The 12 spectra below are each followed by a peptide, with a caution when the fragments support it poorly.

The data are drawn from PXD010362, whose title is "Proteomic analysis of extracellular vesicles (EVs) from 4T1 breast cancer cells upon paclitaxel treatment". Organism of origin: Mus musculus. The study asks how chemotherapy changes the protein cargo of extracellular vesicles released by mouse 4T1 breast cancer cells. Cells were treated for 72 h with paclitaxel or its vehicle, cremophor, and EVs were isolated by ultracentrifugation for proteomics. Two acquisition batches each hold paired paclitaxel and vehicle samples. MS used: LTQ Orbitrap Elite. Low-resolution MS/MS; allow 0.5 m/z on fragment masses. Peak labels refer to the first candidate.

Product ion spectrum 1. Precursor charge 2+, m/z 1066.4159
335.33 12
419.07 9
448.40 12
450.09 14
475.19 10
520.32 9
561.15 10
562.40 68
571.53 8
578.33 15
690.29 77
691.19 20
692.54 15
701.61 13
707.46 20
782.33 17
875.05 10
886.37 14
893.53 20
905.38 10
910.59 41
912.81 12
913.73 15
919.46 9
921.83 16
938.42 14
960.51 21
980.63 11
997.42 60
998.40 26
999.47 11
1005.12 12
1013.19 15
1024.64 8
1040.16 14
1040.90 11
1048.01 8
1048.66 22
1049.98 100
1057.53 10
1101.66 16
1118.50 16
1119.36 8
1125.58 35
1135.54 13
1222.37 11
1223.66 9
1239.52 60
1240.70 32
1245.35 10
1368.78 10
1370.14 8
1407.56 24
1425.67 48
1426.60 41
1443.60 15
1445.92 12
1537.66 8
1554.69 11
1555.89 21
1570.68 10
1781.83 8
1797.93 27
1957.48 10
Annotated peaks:
- y2, 335.33
- y3, 448.40
- b3, 450.09
- b4-NH3, 561.15
- y4, 562.40
- b4, 578.33
- y5, 690.29
- y5 isotope, 691.19
- b5, 707.46
- b7 or y7-NH3, 893.53
- y7, 910.59
- y8, 997.42
- y8 isotope, 998.40
- precursor-H2O++, 1057.53
- b9-NH3, 1118.50
- b9-NH3 isotope, 1119.36
- y9, 1125.58
- b9, 1135.54
- b10, 1222.37
- y10, 1239.52
- y10 isotope, 1240.70
- y11, 1368.78
- y12, 1425.67
- y12 isotope, 1426.60
- y13-NH3, 1537.66
- y13, 1554.69
- b13, 1570.68
- b15, 1797.93
Leading candidate: C(cam)EC(cam)QEGENQSGYQNLC(cam)R
Assignment confidence: confident
Could also be: none
Mods: carbamidomethylation on C1, carbamidomethylation on C3 and carbamidomethylation on C16 | Molecular formula: C81H126N28O34S3 | Mass error: +0.9 ppm | From protein: Integrin beta-5 (Itgb5, O70309) | Taxon: Mus musculus | Order not shown by the fragments: C1-C3, G11-Y12, C16-R17

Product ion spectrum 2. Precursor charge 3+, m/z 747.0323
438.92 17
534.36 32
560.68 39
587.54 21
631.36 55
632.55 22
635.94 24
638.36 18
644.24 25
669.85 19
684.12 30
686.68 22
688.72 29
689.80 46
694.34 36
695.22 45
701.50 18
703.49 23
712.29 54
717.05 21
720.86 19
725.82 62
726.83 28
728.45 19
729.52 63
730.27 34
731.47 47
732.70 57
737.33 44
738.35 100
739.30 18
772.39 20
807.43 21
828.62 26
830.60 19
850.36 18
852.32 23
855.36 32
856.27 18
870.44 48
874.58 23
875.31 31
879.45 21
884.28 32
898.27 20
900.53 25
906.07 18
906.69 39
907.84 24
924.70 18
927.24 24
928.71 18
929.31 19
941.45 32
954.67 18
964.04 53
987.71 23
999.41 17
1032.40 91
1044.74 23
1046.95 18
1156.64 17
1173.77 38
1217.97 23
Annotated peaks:
- y5, 560.68
- y11++, 587.54
- y6, 631.36
- y6 isotope, 632.55
- y19+++, 695.22
- y13++, 717.05
- b7, 807.43
- y15++, 855.36
- y8, 874.58
- b8, 906.69
- b8 isotope, 907.84
- y17++, 927.24
- y9, 987.71
- y10, 1044.74
- y11, 1173.77
Leading candidate: RDDSGIYVC(cam)EGINEAGISRK
Assignment confidence: confident
Could also be: none
Mods: carbamidomethylation on C9 | Molecular formula: C92H151N29O34S | Mass error: +2.3 ppm | From protein: Vascular cell adhesion protein 1 (Vcam1, P29533) | Taxon: Mus musculus | Order not shown by the fragments: S4-G5, I6-Y7, N13-E14, G16-K20

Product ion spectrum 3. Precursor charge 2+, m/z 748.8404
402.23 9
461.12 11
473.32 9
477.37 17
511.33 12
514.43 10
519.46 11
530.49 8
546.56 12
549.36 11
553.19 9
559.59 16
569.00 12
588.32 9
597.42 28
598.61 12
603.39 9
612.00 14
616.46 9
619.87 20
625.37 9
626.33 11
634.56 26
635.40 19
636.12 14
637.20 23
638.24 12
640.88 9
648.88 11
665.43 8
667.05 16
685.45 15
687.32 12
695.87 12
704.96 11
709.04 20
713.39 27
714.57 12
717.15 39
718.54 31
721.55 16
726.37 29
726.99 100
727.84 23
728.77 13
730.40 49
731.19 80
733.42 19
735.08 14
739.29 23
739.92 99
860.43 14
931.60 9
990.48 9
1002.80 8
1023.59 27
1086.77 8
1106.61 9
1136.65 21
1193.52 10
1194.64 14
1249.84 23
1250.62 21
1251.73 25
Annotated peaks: no ion series assigned
Leading candidate: unknown

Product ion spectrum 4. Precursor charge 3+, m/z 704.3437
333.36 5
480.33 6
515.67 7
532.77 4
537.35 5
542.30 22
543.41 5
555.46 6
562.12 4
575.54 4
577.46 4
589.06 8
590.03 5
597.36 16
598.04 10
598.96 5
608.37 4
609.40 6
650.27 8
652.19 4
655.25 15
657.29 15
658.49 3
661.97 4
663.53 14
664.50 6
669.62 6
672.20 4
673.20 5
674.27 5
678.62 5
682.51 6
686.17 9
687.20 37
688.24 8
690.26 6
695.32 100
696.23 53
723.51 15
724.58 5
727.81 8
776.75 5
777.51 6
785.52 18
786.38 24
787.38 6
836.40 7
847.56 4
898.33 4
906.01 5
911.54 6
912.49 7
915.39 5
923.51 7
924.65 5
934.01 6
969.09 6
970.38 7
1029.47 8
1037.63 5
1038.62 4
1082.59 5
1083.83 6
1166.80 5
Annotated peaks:
- b9++, 598.04
- y5, 657.29
- b11++, 727.81
- b14++, 912.49
- y14++, 934.01
Leading candidate: (ac)-DSPT(ph)QEREELFIQKLR
Assignment confidence: likely
Could also be: (ac)-DS(ph)PTQEREELFIQKLR (unlikely)
The doubt is over which residue is modified.

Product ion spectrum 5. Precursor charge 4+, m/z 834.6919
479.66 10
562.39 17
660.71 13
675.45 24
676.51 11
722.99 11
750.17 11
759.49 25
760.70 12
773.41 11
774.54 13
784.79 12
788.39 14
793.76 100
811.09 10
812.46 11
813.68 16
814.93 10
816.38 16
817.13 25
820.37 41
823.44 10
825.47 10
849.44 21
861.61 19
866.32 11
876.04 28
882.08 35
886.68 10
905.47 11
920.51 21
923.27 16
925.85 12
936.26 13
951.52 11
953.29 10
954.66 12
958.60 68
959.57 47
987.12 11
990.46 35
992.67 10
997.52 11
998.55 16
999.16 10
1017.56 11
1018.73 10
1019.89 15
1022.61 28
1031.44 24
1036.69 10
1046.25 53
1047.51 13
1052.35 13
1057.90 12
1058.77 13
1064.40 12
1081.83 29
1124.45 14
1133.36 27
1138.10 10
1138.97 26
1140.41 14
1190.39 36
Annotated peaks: no ion series assigned
Leading candidate: no reliable match

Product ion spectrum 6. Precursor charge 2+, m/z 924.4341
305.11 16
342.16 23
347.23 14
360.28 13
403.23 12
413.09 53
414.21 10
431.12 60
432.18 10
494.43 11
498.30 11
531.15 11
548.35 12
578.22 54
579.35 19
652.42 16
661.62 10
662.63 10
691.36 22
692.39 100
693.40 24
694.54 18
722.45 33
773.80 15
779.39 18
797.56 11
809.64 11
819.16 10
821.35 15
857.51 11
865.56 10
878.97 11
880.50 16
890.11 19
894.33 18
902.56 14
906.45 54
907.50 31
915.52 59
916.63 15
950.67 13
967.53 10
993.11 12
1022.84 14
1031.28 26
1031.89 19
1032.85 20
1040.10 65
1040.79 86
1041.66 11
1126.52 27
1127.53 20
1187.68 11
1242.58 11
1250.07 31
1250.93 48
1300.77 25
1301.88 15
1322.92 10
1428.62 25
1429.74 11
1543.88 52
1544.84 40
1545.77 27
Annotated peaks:
- y3, 305.11
- y4-NH3, 403.23
- a4, 498.30
- y5, 548.35
- y6, 661.62
- b6, 722.45
- b7, 779.39
- b8, 880.50
- precursor-H2O++, 915.52
- y10, 1126.52
- y10 isotope, 1127.53
- b10, 1187.68
- b11, 1300.77
- b11 isotope, 1301.88
- y12, 1322.92
- b12, 1428.62
- b12 isotope, 1429.74
- b13, 1543.88
- b13 isotope, 1544.84
Leading candidate: (-nh3)-QEREPVGTC(cam)FLQDGTK
Assignment confidence: confident
Could also be: none
Mods: ammonia loss on the N-terminus and carbamidomethylation on C9 | Molecular formula: C78H122N22O28S | Mass error: +0.9 ppm | From protein: Integrin alpha-V (Itgav, P43406) | Taxon: Mus musculus | Order not shown by the fragments: Q1-E4, P5-V6, C9-F10, G14-K16

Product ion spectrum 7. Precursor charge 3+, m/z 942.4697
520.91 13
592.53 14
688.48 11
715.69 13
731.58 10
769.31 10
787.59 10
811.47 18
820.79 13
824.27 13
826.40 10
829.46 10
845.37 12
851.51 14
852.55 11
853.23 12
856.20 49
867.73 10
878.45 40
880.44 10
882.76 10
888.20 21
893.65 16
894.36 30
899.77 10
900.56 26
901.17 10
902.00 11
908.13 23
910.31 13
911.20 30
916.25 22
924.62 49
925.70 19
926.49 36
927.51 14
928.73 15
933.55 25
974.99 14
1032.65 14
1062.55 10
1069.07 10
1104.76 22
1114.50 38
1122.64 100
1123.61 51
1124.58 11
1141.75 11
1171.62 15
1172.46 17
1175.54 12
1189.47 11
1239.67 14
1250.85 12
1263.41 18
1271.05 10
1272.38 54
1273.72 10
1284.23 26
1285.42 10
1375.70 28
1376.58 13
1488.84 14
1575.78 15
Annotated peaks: no ion series assigned
Leading candidate: none found

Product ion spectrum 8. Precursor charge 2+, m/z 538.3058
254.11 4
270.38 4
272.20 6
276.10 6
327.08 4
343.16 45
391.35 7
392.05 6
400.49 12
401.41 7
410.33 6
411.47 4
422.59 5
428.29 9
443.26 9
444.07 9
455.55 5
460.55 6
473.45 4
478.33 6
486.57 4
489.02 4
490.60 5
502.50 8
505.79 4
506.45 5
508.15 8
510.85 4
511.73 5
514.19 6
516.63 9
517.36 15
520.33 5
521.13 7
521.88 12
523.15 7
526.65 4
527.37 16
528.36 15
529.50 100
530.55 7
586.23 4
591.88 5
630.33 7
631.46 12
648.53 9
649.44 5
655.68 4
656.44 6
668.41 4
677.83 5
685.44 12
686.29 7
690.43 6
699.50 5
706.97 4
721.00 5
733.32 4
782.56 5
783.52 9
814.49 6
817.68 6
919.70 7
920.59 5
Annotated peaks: no ion series assigned
Leading candidate: no confident match

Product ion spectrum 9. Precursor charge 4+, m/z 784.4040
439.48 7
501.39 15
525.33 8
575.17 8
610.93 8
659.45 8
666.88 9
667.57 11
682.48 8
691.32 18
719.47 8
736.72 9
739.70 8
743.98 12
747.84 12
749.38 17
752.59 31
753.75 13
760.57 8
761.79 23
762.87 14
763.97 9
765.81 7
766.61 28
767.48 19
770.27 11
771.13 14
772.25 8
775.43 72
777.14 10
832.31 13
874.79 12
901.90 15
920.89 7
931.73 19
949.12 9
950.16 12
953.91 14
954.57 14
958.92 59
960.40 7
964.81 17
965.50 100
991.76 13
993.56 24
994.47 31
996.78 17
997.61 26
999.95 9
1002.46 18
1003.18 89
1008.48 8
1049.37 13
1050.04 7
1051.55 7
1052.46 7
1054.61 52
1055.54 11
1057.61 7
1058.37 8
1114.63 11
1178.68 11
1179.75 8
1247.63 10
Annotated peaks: no ion series assigned
Leading candidate: unknown

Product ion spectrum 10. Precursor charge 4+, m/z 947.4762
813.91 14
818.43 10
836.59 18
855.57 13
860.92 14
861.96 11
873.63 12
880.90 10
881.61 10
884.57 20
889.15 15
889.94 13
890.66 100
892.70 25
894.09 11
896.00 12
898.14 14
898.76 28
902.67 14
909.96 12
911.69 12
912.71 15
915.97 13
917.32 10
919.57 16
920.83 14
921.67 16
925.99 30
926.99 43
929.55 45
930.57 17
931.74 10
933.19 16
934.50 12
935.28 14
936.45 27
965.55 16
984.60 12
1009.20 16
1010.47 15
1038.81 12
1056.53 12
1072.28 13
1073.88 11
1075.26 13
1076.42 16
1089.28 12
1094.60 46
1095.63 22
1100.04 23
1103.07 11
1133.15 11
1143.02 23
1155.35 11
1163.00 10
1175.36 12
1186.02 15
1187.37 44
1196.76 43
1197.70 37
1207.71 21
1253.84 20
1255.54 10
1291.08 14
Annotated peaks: no ion series assigned
Leading candidate: none found

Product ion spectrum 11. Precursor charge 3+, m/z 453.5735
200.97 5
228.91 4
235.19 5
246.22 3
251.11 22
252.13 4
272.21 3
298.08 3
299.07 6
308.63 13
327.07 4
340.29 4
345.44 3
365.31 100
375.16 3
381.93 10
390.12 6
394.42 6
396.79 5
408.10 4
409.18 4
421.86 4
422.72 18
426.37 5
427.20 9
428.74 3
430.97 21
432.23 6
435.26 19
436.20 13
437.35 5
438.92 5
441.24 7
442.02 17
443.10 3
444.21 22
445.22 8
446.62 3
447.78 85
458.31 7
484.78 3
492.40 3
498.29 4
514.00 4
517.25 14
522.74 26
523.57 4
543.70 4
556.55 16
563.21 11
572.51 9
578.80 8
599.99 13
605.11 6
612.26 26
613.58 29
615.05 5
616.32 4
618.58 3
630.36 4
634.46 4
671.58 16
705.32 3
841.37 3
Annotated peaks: no ion series assigned
Leading candidate: unidentified

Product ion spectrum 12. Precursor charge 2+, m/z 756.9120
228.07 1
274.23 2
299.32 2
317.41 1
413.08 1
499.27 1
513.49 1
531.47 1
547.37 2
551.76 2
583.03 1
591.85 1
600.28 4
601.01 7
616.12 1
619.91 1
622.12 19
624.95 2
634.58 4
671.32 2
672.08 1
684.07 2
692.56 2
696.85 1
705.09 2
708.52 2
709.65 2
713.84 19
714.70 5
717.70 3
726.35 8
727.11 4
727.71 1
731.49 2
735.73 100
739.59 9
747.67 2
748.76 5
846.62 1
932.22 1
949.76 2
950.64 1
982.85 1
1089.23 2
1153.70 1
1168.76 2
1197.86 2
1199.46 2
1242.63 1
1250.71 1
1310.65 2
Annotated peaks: no ion series assigned
Leading candidate: unknown